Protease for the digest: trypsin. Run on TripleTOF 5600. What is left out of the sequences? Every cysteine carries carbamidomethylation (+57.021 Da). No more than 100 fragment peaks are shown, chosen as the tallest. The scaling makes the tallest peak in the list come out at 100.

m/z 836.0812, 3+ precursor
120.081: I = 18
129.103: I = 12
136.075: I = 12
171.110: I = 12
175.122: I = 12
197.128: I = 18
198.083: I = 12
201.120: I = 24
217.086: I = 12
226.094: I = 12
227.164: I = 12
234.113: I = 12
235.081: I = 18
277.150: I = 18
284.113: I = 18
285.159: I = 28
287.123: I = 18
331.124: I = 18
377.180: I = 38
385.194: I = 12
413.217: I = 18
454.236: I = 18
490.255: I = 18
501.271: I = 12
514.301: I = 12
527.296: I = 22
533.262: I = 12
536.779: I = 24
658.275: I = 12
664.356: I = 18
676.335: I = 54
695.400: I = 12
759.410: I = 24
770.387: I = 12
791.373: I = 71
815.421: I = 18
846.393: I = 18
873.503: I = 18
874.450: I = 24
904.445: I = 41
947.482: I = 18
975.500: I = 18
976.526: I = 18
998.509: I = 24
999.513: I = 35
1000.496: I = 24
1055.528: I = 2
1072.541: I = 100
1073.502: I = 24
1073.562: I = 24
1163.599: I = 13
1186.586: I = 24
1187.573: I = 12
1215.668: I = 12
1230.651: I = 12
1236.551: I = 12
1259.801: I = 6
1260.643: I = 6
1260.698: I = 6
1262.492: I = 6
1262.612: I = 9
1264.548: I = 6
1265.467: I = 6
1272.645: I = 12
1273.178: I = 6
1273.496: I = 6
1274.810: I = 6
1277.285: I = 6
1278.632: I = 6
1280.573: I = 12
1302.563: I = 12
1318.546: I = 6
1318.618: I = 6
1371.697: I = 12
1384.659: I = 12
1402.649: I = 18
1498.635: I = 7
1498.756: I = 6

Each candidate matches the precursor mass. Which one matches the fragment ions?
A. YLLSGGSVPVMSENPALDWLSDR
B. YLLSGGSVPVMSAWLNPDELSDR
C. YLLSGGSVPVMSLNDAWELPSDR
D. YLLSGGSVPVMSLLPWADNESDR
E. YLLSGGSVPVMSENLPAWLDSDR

Candidate A. Matched b and y ions: 13 for A, 6 for B, 5 for C, 5 for D and 9 for E.

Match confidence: very high
Marked peaks:
imm(Y) 136.075
y(1) 175.122
b(2) 277.150
int SEN 331.124
y(3) 377.180
y(4) 490.255
y(9)++ 536.779
y(5) 676.335
b(8)-H2O 759.410
y(6) 791.373
b(9) 874.450
y(7) 904.445
y(8) 975.500
y(9)-NH3 1055.528
y(9) 1072.541
y(10) 1186.586
y(12)-H2O 1384.659
y(12) 1402.649